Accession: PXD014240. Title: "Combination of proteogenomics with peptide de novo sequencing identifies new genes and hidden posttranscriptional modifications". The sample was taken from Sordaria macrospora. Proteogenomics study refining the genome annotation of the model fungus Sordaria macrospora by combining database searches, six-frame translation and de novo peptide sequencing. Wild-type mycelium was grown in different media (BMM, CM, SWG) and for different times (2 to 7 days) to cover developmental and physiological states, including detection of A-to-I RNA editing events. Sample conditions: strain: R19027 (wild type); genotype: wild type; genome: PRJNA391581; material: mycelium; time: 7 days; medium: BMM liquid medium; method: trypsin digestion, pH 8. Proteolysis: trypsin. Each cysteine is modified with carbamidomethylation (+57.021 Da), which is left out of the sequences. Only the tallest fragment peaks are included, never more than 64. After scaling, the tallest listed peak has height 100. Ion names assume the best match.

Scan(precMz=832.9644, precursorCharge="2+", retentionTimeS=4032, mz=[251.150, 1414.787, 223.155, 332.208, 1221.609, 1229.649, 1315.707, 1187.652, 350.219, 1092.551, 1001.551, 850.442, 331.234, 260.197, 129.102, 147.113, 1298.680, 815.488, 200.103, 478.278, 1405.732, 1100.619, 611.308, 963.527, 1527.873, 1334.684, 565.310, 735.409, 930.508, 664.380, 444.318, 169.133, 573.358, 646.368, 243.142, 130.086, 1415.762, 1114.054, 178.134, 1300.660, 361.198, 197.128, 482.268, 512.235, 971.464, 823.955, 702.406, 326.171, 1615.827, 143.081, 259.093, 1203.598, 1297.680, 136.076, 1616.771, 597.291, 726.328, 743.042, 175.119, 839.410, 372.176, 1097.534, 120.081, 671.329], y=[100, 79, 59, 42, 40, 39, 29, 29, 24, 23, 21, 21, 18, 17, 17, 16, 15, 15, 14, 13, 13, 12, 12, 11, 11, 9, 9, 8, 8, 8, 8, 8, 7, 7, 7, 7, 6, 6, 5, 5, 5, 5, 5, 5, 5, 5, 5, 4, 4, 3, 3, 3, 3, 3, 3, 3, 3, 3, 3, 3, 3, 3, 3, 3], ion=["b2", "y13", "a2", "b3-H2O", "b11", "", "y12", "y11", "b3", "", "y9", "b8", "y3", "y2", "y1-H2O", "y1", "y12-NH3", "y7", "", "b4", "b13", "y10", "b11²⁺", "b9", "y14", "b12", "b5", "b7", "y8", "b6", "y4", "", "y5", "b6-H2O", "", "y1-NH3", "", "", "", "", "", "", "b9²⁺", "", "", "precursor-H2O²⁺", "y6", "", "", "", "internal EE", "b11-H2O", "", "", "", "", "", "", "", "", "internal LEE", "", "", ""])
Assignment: HLVQSVADLEEIALK 0.99
Formula: C74H125N19O24 | Share of listed intensity explained: 80% | Cleavages seen: 14 of 14 | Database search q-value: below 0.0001 | Protein match: Uncharacterized protein (SMACR_02123, A0A8S8ZW68) | Residues: 75-89 | Species: Sordaria macrospora | Precursor neutral mass: 1663.914 Da | Order taken from the database: none